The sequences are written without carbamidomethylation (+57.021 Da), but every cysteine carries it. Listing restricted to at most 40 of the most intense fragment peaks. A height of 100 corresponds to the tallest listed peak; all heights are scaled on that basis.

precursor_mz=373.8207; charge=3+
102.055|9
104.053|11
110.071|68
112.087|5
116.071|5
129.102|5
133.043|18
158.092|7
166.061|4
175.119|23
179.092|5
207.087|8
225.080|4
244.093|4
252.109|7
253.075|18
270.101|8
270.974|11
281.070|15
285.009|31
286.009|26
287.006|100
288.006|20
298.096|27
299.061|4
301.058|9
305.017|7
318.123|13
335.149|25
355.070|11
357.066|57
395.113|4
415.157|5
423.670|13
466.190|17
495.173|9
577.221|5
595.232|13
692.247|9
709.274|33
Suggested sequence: LCHNEMCR
Conf.: 0.99
PTMs: only the fixed ones
Error: -1.5 ppm
Cleavages seen: 6 of 7
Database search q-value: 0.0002
Protein match: Complement C3 (C3, P01026)
Organism: Rattus norvegicus
Order not fixed by the main ion series: L1-C2
Peak assignments:
102.055|9 <imm(E)>
104.053|11 <imm(M)>
110.071|68 <imm(H)>
112.087|5 <imm(R-NH3)>
116.071|5 <n/a>
129.102|5 <n/a>
133.043|18 <imm(C(cam))>
158.092|7 <y(1)-NH3>
166.061|4 <n/a>
175.119|23 <y(1)>
179.092|5 <n/a>
207.087|8 <n/a>
225.080|4 <n/a>
244.093|4 <n/a>
252.109|7 <n/a>
253.075|18 <n/a>
270.101|8 <n/a>
270.974|11 <n/a>
281.070|15 <n/a>
285.009|31 <n/a>
286.009|26 <n/a>
287.006|100 <n/a>
288.006|20 <n/a>
298.096|27 <n/a>
299.061|4 <n/a>
301.058|9 <n/a>
305.017|7 <n/a>
318.123|13 <y(2)-NH3>
335.149|25 <y(2)>
355.070|11 <n/a>
357.066|57 <n/a>
395.113|4 <n/a>
415.157|5 <y(6)-NH3(2+)>
423.670|13 <y(6)(2+)>
466.190|17 <y(3)>
495.173|9 <y(7)-NH3(2+)>
577.221|5 <y(4)-H2O>
595.232|13 <y(4)>
692.247|9 <y(5)-NH3>
709.274|33 <y(5)>

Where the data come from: The sample material stems from Rattus norvegicus. Sample conditions: method: nanoLC-MS/MS, data-dependent acquisition, label-free. Digest: trypsin.